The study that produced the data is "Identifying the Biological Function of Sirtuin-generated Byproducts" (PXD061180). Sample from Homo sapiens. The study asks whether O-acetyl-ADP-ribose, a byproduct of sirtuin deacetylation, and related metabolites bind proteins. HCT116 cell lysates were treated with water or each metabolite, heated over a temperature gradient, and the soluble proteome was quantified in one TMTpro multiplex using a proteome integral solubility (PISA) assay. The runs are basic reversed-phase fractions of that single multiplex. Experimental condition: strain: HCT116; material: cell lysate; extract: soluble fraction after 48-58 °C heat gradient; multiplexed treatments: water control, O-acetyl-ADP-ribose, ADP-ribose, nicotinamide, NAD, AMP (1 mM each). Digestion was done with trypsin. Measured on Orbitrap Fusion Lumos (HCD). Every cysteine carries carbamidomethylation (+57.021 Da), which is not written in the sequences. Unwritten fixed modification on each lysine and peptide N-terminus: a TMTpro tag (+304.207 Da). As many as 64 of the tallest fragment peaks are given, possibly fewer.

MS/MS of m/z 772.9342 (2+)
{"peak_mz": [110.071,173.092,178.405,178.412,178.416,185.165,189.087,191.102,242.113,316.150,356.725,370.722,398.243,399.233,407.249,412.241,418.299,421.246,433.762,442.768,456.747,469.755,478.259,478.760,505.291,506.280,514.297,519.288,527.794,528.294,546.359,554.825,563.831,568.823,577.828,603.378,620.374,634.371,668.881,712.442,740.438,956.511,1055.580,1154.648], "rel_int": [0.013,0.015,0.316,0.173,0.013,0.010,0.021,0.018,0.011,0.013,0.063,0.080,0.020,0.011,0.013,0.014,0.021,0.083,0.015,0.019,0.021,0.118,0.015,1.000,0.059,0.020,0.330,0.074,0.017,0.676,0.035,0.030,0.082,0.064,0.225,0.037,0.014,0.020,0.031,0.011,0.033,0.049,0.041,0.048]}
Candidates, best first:
  LQGHTDVVISTA, probability 99%
Modified residues: only the fixed ones; Molecular formula: C61[13C]7H114N16[15N]2O22; Theoretical neutral mass: 1543.8531 Da; Error: +0.5 ppm; Intensity explained: 64%; Cleavages seen: 9 of 11; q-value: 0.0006; Protein: WD repeat-containing protein 5 (WDR5, P61964); Position in protein: 297-308; Residues whose order the peaks leave open: T5-D6, T11-A12
Fragment assignments: 110.071 = imm. H | 173.092 = y_2-H2O | 189.087 = ST internal | 191.102 = y_2 | 316.150 = TDV internal | 418.299 = b_1 | 469.755 = b_6-H2O^2+ | 478.760 = b_6^2+ | 519.288 = b_7-H2O^2+ | 528.294 = b_7^2+ | 546.359 = b_2 | 568.823 = b_8-H2O^2+ | 577.828 = b_8^2+ | 603.378 = b_3 | 634.371 = b_9^2+ | 668.881 = b_10-H2O^2+ | 712.442 = a_4 | 740.438 = b_4 | 956.511 = b_6 | 1055.580 = b_7 | 1154.648 = b_8